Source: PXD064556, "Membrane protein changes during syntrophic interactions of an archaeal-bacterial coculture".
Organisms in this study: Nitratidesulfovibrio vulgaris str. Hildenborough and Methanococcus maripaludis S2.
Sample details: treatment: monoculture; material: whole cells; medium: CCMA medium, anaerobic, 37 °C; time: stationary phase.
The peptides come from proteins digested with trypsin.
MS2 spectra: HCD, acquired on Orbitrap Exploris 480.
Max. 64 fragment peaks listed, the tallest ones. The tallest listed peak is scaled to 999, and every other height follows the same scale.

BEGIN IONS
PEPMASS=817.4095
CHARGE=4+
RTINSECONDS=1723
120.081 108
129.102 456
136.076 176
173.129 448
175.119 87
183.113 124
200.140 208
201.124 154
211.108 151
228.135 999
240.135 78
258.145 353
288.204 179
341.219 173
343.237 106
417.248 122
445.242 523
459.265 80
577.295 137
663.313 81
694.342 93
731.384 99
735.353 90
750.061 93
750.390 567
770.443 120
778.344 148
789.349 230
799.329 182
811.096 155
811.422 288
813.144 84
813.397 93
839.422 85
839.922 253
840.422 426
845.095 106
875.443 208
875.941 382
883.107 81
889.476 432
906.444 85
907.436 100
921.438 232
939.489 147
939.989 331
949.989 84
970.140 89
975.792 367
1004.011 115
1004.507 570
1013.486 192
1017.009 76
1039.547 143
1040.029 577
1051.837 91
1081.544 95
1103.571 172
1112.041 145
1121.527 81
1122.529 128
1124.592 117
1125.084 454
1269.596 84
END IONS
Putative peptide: LTIYDEYDNKIFEKEYVVDPSKAGTNSK
Confidence: strong
Calculated mass: 3265.6031 Da; Mass error: +1.8 ppm; Matched intensity: 22%; Bond coverage: 7 of 27; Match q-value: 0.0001; Measured neutral mass: 3265.609 Da; Residues the ladder does not order: T2-E6, Y7-I11, F12-V17, P20-K22, A23-K28
Assignments: [(120.081, "Imm-F"), (129.102, "y1-H2O"), (136.076, "Imm-Y"), (445.242, "y9++"), (577.295, "y6"), (735.353, "b6"), (813.144, "p-NH3++++"), (813.397, "p-NH3++++ isotope"), (889.476, "y9"), (949.989, "y17++"), (1004.507, "y10"), (1051.837, "y27+++"), (1103.571, "y11")]
Probably mixed in: SIGLAEKAPIAQFSQKDMDELR, 3+, precursor 816.43. Ions: y1 175.119, b2 201.124, b3 258.145, y2 288.204, y3 417.248, y5 663.313, b8 770.443, y6 778.344, y9 1121.527